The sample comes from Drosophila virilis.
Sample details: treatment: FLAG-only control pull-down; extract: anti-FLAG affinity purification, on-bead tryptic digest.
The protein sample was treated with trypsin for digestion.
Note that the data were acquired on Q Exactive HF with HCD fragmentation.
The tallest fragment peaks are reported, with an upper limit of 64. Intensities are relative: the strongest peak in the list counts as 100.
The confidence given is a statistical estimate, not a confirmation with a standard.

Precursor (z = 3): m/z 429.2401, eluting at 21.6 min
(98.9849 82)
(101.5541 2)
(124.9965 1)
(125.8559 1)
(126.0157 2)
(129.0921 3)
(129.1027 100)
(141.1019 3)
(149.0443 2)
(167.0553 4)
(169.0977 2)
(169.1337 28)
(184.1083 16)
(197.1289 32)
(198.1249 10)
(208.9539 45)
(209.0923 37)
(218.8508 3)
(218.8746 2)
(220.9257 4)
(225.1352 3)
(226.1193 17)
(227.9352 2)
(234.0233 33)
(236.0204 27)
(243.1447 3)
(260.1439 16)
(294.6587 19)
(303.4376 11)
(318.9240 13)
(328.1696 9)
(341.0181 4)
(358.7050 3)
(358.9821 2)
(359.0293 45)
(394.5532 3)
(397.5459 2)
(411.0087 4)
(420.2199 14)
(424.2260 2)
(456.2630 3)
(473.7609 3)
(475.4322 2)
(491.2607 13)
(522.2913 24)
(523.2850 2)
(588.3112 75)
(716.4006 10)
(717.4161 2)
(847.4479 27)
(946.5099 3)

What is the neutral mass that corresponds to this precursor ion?
That works out to 1284.698 Da: (m/z − 1.00728) × 3.

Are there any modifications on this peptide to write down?
Nope.

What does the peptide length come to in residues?
12 residues long.

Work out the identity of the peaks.
ion	m/z
b2-H2O	225.14
b2-NH3	226.12
b2	243.14
y6 2+	294.66
internal PVM	328.17
y7 2+	358.71
y4	420.22
y8 2+	424.23
internal KPVM	456.26
y9 2+	473.76
y5	491.26
y10 2+	522.29
y6	588.31
y7	716.40
y8	847.45
y9	946.51

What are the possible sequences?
{"NKPVMKPASGTR": "99%"}